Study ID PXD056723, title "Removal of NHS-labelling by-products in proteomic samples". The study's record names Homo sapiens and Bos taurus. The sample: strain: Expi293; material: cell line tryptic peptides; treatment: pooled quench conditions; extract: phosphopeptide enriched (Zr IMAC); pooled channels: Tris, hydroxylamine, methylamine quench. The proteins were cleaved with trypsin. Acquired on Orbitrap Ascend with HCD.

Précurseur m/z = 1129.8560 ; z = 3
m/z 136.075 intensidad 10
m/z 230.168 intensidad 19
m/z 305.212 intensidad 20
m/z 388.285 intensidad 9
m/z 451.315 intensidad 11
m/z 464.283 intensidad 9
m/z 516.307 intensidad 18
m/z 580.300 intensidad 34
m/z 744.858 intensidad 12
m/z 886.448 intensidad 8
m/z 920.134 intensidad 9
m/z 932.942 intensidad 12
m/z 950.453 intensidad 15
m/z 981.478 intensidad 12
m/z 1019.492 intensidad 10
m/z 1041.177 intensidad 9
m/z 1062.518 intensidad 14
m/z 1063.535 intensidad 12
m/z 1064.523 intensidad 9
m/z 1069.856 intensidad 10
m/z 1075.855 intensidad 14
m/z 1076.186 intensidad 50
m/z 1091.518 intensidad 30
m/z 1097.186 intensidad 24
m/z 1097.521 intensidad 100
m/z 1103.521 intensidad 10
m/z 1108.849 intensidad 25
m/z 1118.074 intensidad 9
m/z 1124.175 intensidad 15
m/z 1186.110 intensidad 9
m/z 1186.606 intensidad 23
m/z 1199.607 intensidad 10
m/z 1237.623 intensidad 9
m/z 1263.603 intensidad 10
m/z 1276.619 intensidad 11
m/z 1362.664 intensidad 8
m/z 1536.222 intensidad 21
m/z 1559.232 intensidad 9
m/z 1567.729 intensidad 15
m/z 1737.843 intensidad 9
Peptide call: (+304.21)-M(+15.99)GAPESGLAEYLFDK(+304.21)HT(+79.97)LGDSDNES (tentative); (+304.21)-M(+15.99)GAPESGLAEYLFDK(+304.21)HTLGDS(+79.97)DNES (doubtful)
Too few site-determining ions to place the modification firmly.
Protein: Ferritin heavy chain (FTH1, P02794) | Location: 159-183
Interpreted peaks for the first candidate: 580.300: b3, 1097.186: precursor-H3PO4+++, 1186.606: b16++ isotope, 305.212: cleaved tag, 516.307: b3-CH4SO, 1124.175: precursor-NH3+++, 950.453: b7, 1063.535: b8, 744.858: y11-H3PO4++, 1276.619: b17++, 1263.603: b10, 136.075: immonium Y, 1186.110: b16++, 886.448: b7-CH4SO